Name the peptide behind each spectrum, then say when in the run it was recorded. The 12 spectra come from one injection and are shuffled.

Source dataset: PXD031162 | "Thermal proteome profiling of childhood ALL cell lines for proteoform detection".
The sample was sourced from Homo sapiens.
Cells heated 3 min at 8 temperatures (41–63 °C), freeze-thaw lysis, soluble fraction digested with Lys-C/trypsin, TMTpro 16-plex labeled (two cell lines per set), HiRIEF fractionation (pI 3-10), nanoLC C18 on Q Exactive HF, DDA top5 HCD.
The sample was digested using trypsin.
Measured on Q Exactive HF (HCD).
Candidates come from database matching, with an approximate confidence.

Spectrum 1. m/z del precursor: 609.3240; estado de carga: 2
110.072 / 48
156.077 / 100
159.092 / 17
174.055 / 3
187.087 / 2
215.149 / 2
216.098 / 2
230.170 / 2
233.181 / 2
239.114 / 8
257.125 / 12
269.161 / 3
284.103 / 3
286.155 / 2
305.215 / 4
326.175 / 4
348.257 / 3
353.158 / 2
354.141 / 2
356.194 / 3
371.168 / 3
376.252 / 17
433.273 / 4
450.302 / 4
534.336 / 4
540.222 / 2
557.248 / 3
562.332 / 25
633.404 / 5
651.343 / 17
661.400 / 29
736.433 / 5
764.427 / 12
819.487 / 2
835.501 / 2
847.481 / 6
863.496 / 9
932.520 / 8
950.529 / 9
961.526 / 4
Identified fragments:
m/z 156.08: y1
m/z 257.13: y2
m/z 371.17: y3
m/z 557.25: y4
m/z 376.25: b1
m/z 562.33: b2
m/z 661.40: b3
m/z 847.48: b4
m/z 961.53: b5
m/z 239.11: y2-H2O
m/z 353.16: y3-H2O
m/z 354.14: y3-NH3
m/z 540.22: y4-NH3
m/z 348.26: a1
m/z 534.34: a2
m/z 633.40: a3
m/z 819.49: a4
m/z 216.10: int(NT)
m/z 286.16: int(WV)
m/z 110.07: Imm-H
m/z 159.09: Imm-W
m/z 305.22: whole tag
Best candidate: [TMTpro]-AWVWNTH
How sure: very strong
tR = 52.6 min

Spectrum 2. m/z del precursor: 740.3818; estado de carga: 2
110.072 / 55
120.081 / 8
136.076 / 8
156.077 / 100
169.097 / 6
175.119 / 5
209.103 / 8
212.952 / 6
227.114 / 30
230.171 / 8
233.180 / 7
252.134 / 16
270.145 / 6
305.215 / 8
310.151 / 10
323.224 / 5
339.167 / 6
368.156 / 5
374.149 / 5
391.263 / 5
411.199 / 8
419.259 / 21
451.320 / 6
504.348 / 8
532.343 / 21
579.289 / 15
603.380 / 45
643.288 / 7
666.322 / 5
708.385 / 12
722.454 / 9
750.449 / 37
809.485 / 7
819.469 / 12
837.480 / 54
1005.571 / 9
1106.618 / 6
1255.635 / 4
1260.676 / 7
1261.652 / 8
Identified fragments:
m/z 156.08: y1
m/z 227.11: y2
m/z 374.15: y3
m/z 643.29: y6
m/z 419.26: b1
m/z 532.34: b2
m/z 603.38: b3
m/z 750.45: b4
m/z 837.48: b5
m/z 1005.57: b7
m/z 1106.62: b8
m/z 209.10: y2-H2O
m/z 310.15: y3-CH4SO
m/z 411.20: y4-CH4SO
m/z 579.29: y6-CH4SO
m/z 666.32: y7-CH4SO
m/z 819.47: b5-H2O
m/z 391.26: a1
m/z 504.35: a2
m/z 722.45: a4
m/z 809.49: a5
m/z 708.39: parent-CH4SO++
m/z 169.10: int(PA)
m/z 252.13: int(PAT-H2O)
m/z 270.15: int(PAT)
m/z 110.07: Imm-H
m/z 120.08: Imm-F
m/z 305.22: whole tag
Best candidate: [TMTpro]-NLAFSPATM[Oxidation]AH
How sure: very strong
tR = 44.7 min

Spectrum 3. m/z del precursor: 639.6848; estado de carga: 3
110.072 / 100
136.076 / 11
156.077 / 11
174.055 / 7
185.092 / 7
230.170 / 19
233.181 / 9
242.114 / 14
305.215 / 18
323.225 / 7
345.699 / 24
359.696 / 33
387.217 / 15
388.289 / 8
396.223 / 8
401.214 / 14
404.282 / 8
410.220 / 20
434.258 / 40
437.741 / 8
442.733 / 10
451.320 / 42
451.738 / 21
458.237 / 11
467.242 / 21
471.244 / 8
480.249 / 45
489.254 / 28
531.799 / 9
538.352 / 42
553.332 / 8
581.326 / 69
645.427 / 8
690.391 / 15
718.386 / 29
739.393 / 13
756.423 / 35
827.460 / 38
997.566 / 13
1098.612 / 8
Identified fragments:
m/z 451.32: y1
m/z 538.35: y2
m/z 756.42: y3
m/z 827.46: y4
m/z 997.57: y6
m/z 1098.61: y7
m/z 434.26: b1
m/z 581.33: b2
m/z 718.39: b3
m/z 359.70: b3++
m/z 410.22: b4++
m/z 489.25: b6++
m/z 739.39: y3-NH3
m/z 401.21: b4-H2O++
m/z 451.74: b5-H2O++
m/z 480.25: b6-H2O++
m/z 553.33: a2
m/z 690.39: a3
m/z 110.07: Imm-H
m/z 305.22: whole tag
Best candidate: [TMTpro]-EFHTTGLAW[Dioxidation]SK[TMTpro]
How sure: strong
tR = 45.4 min

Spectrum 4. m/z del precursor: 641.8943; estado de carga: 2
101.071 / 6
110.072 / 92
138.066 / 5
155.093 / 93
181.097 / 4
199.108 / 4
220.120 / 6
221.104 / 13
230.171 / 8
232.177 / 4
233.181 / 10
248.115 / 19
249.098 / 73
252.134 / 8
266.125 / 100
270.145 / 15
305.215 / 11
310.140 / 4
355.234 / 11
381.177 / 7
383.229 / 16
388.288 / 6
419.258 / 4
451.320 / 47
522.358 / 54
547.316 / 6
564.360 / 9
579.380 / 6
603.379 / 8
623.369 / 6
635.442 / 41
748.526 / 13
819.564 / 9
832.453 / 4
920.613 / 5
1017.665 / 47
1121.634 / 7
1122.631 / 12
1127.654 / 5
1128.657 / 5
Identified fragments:
m/z 451.32: y1
m/z 522.36: y2
m/z 635.44: y3
m/z 748.53: y4
m/z 819.56: y5
m/z 920.61: y6
m/z 1017.67: y7
m/z 266.13: b2
m/z 564.36: y8-H2O++
m/z 248.12: b2-H2O
m/z 249.10: b2-NH3
m/z 181.10: int(PT-H2O)
m/z 199.11: int(PT)
m/z 252.13: int(PTA-H2O)
m/z 270.15: int(PTA)
m/z 383.23: int(PTAI)
m/z 101.07: Imm-Q
m/z 110.07: Imm-H
m/z 305.22: whole tag
Best candidate: HQPTAIIAK[TMTpro]
How sure: very strong
tR = 28.5 min

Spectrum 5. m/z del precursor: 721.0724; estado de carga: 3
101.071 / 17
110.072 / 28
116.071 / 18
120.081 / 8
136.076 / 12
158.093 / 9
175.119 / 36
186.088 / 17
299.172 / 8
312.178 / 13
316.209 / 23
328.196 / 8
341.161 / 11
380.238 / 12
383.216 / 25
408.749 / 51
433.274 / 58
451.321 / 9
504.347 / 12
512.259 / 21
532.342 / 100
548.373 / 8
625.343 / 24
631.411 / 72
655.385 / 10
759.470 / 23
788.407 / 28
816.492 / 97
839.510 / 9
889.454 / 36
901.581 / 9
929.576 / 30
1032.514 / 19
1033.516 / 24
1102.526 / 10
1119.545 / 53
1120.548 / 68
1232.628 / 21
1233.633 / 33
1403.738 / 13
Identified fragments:
m/z 175.12: y1
m/z 312.18: y2
m/z 383.22: y3
m/z 512.26: y4
m/z 625.34: y5
m/z 788.41: y6
m/z 889.45: y7
m/z 1032.51: y8
m/z 1119.55: y9
m/z 1232.63: y10
m/z 433.27: b1
m/z 532.34: b2
m/z 631.41: b3
m/z 759.47: b4
m/z 816.49: b5
m/z 929.58: b6
m/z 158.09: y1-NH3
m/z 1102.53: y9-NH3
m/z 504.35: a2
m/z 901.58: a6
m/z 186.09: int(QG)
m/z 299.17: int(QGL)
m/z 101.07: Imm-Q
m/z 110.07: Imm-H
m/z 136.08: Imm-Y
m/z 1033.52: y8 M+1
m/z 1120.55: y9 M+1
Best candidate: [TMTpro]-QVVQGLLSE[Methyl]TYLEAHR
How sure: strong
tR = 64.9 min

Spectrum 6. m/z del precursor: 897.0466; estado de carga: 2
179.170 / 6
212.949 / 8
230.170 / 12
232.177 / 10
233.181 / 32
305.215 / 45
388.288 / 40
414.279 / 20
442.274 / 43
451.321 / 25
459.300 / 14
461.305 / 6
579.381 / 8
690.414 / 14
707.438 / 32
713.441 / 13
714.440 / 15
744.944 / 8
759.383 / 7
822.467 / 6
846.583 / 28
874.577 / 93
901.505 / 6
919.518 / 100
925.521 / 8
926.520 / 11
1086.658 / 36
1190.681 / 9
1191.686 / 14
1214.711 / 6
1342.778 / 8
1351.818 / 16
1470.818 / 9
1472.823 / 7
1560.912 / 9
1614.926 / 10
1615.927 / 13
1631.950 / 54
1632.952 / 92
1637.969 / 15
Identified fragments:
m/z 451.32: y1
m/z 579.38: y2
m/z 707.44: y3
m/z 822.47: y4
m/z 919.52: y5
m/z 1351.82: y6
m/z 442.27: b1
m/z 874.58: b2
m/z 1086.66: b4
m/z 1214.71: b5
m/z 1342.78: b6
m/z 690.41: y3-NH3
m/z 901.51: y5-H2O
m/z 414.28: a1
m/z 846.58: a2
m/z 305.22: whole tag
Best candidate: [TMTpro]-HK[TMTpro]PDQQK[TMTpro]
How sure: very strong
tR = 17.6 min

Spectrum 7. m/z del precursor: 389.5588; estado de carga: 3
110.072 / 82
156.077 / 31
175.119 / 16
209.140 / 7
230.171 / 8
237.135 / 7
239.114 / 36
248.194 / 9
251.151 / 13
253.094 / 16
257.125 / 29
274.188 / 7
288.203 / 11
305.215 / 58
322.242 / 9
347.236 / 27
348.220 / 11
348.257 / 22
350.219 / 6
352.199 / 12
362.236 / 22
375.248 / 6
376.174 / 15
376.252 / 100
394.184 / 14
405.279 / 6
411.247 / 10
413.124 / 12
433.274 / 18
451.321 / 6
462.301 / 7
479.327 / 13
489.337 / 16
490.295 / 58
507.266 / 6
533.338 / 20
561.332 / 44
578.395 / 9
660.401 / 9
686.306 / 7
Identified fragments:
m/z 156.08: y1
m/z 257.13: y2
m/z 394.18: y3
m/z 507.27: y4
m/z 362.24: b1
m/z 433.27: b2
m/z 490.30: b3
m/z 561.33: b4
m/z 660.40: b5
m/z 239.11: y2-H2O
m/z 376.17: y3-H2O
m/z 405.28: a2
m/z 462.30: a3
m/z 533.34: a4
m/z 251.15: int(IH)
m/z 350.22: int(VIH)
m/z 352.20: int(IHT)
m/z 110.07: Imm-H
m/z 305.22: whole tag
Best candidate: [TMTpro]-GAGAVIHTH
How sure: very strong
tR = 22.0 min

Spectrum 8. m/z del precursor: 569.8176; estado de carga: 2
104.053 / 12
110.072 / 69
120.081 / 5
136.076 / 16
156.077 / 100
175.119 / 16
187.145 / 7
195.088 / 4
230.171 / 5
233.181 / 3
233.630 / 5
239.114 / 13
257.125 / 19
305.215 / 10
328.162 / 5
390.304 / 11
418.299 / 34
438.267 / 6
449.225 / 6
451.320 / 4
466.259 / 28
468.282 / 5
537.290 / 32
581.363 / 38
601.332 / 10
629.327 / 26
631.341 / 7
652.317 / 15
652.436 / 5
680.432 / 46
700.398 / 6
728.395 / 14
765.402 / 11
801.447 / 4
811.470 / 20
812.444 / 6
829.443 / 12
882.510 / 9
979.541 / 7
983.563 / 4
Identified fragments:
m/z 156.08: y1
m/z 257.13: y2
m/z 328.16: y3
m/z 418.30: b1
m/z 581.36: b2
m/z 680.43: b3
m/z 811.47: b4
m/z 882.51: b5
m/z 983.56: b6
m/z 239.11: y2-H2O
m/z 390.30: a1
m/z 652.44: a3
m/z 104.05: Imm-M
m/z 110.07: Imm-H
m/z 136.08: Imm-Y
m/z 305.22: whole tag
Best candidate: [TMTpro]-IYVMATH
How sure: very strong
tR = 48.2 min

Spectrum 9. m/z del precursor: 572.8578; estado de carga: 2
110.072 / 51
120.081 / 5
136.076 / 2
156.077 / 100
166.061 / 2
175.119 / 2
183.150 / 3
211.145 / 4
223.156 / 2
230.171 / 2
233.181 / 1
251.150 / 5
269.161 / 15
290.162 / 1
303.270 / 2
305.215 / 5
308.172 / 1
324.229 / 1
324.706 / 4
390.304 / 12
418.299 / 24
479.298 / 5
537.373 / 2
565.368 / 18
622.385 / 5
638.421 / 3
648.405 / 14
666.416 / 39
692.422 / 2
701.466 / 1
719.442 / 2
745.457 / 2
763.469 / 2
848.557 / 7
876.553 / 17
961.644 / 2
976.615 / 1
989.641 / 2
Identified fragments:
m/z 156.08: y1
m/z 269.16: y2
m/z 479.30: y4
m/z 418.30: b1
m/z 565.37: b2
m/z 666.42: b3
m/z 763.47: b4
m/z 876.55: b5
m/z 989.64: b6
m/z 251.15: y2-H2O
m/z 648.41: b3-H2O
m/z 745.46: b4-H2O
m/z 390.30: a1
m/z 537.37: a2
m/z 638.42: a3
m/z 848.56: a5
m/z 961.64: a6
m/z 183.15: int(PL-CO)
m/z 211.15: int(PL)
m/z 324.23: int(PLL)
m/z 110.07: Imm-H
m/z 120.08: Imm-F
m/z 305.22: whole tag
Best candidate: [TMTpro]-IFTPLLH
How sure: very strong
tR = 66.3 min

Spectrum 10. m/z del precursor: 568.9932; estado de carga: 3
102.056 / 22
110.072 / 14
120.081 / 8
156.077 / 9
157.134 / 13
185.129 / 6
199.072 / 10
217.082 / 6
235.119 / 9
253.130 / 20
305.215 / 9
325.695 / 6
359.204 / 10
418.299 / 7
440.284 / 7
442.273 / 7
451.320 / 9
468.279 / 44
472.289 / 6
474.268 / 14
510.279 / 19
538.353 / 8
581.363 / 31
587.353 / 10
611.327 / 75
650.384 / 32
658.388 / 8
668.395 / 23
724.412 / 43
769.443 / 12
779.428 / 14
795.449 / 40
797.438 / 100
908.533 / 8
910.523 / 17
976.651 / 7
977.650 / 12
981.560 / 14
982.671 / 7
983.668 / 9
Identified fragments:
m/z 156.08: y1
m/z 253.13: y2
m/z 510.28: y4
m/z 611.33: y5
m/z 724.41: y6
m/z 795.45: y7
m/z 908.53: y8
m/z 468.28: b1
m/z 581.36: b2
m/z 668.40: b3
m/z 797.44: b4
m/z 910.52: b5
m/z 981.56: b6
m/z 235.12: y2-H2O
m/z 650.38: b3-H2O
m/z 779.43: b4-H2O
m/z 440.28: a1
m/z 769.44: a4
m/z 157.13: int(LA-CO)
m/z 185.13: int(LA)
m/z 199.07: int(SE-H2O)
m/z 217.08: int(SE)
m/z 359.20: int(TTR)
m/z 472.29: int(ITTR)
m/z 102.06: Imm-E
m/z 110.07: Imm-H
m/z 305.22: whole tag
Best candidate: [TMTpro]-YISELAITTRPH
How sure: very strong
tR = 50.3 min

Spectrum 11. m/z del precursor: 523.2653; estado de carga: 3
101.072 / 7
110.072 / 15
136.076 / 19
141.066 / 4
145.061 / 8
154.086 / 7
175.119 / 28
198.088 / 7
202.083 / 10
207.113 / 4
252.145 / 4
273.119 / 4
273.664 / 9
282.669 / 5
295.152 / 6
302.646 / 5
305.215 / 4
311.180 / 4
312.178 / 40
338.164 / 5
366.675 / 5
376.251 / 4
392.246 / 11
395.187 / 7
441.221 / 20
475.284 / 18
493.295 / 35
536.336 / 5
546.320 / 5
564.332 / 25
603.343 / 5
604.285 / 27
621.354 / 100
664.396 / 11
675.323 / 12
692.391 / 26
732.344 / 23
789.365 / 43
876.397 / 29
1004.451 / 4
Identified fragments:
m/z 175.12: y1
m/z 312.18: y2
m/z 441.22: y3
m/z 604.29: y4
m/z 302.65: y4++
m/z 675.32: y5
m/z 338.16: y5++
m/z 732.34: y6
m/z 366.68: y6++
m/z 789.37: y7
m/z 395.19: y7++
m/z 876.40: y8
m/z 1004.45: y10
m/z 392.25: b1
m/z 493.30: b2
m/z 564.33: b3
m/z 621.35: b4
m/z 692.39: b5
m/z 295.15: y2-NH3
m/z 475.28: b2-H2O
m/z 546.32: b3-H2O
m/z 603.34: b4-H2O
m/z 536.34: a3
m/z 664.40: a5
m/z 145.06: int(SG)
m/z 202.08: int(SGG)
m/z 273.12: int(GASG)
m/z 110.07: Imm-H
m/z 136.08: Imm-Y
m/z 305.22: whole tag
Best candidate: [TMTpro]-STAGASGGAYEHR
How sure: very strong
tR = 16.3 min

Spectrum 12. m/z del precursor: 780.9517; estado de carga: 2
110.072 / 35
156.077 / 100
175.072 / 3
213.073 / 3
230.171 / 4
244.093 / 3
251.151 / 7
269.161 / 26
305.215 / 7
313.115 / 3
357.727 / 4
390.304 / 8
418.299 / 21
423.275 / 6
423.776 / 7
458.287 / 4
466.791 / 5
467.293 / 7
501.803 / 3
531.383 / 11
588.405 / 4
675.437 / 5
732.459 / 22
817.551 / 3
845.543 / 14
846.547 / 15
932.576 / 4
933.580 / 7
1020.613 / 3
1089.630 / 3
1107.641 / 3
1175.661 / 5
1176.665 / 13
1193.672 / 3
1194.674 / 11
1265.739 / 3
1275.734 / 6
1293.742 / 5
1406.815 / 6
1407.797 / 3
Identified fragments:
m/z 156.08: y1
m/z 269.16: y2
m/z 418.30: b1
m/z 531.38: b2
m/z 588.41: b3
m/z 675.44: b4
m/z 732.46: b5
m/z 845.54: b6
m/z 932.58: b7
m/z 1193.67: b10
m/z 251.15: y2-H2O
m/z 1175.66: b10-H2O
m/z 390.30: a1
m/z 817.55: a6
m/z 175.07: int(SS)
m/z 110.07: Imm-H
m/z 305.22: whole tag
Best candidate: [TMTpro]-ILGSGISSSSVLH
How sure: very strong
tR = 57.8 min